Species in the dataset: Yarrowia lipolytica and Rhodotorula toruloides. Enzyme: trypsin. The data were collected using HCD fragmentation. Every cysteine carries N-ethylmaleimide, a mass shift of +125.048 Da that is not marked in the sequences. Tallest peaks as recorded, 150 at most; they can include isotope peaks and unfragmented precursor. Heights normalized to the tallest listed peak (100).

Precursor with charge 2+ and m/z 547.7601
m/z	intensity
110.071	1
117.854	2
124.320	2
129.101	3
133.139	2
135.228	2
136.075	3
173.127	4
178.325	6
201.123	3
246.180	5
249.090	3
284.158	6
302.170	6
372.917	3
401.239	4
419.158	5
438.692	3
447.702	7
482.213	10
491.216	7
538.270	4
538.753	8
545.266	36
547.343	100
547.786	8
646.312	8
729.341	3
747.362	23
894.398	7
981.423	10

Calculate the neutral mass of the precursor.
1093.506 Da. Working: subtract the proton mass 1.00728 from the m/z, then multiply by 2.

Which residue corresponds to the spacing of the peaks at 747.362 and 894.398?
A difference of 147.036 is observed; it matches methionine (M) with oxidation, residue mass 147.035.

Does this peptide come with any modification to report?
Reportable modification: yes; oxidation on M3.

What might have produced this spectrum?
  ISM[Oxidation]TTPSGER (0.99)

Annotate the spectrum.
173.13 (a2) | 201.12 (b2) | 249.09 (internal M[Oxidation]T) | 284.16 (b3-CH4SO) | 438.69 (y8-H2O++) | 447.70 (y8++) | 482.21 (y9-H2O++) | 491.22 (y9++) | 538.75 (p-H2O++) | 545.27 (y5) | 646.31 (y6) | 729.34 (y7-H2O) | 747.36 (y7) | 894.40 (y8) | 981.42 (y9)

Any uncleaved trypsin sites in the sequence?
Zero.

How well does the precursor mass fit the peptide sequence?
Error in ppm: -1.6 (calculated m/z 547.7610).

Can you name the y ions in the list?
y5, y6, y7, y8 and y9.